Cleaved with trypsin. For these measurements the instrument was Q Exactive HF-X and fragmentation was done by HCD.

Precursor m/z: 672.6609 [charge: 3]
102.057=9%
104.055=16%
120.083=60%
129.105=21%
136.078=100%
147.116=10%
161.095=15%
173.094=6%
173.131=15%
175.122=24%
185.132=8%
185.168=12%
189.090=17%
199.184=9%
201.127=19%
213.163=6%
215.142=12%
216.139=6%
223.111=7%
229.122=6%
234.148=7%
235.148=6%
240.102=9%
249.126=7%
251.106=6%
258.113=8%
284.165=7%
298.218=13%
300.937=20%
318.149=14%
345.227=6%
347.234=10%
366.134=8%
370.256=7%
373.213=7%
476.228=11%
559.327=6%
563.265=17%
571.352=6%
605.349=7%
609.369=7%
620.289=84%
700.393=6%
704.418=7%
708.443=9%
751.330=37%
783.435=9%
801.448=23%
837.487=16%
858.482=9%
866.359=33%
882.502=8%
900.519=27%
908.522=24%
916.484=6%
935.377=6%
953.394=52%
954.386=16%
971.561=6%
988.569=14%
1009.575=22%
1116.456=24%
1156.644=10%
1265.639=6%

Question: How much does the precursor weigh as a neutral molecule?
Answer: Applying (m/z − 1.00728) × 3 yields 2014.961 Da.

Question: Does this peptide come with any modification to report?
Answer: No, there is none to report.

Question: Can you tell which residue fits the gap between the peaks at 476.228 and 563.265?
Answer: A residue mass of 87.032, that of serine (S), matches the observed gap of 87.037.

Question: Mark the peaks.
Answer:
- y1+, 175.122
- y3+, 476.228
- y4+, 563.265
- y5+, 620.289
- y6+, 751.330
- y7+, 866.359
- y8+, 953.394
- y9+, 1116.456
- b2+, 201.127
- b5+, 571.352
- b7+, 801.448
- b8+, 900.519
- b11+, 1265.639
- y8-H2O+, 935.377
- b7-H2O+, 783.435
- b8-H2O+, 882.502
- a2+, 173.131
- int SK, 216.139
- int YS-CO, 223.111
- int EV, 229.122
- int YS, 251.106
- int YSD, 366.134
- imm E, 102.057
- imm M, 104.055
- imm Y, 136.078

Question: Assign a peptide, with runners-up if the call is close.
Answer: LSKLETEVYSDMGSWDR
P(correct): 0.99
Alternatives: nothing close

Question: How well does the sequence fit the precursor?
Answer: m/z calculated: 672.6508. Resulting error: +15.0 ppm.

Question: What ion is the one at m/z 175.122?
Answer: Ion y1+ is the peak at m/z 175.122: the last residue (R), charge 1+.

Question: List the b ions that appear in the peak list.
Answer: b2, b5, b7, b8 and b11.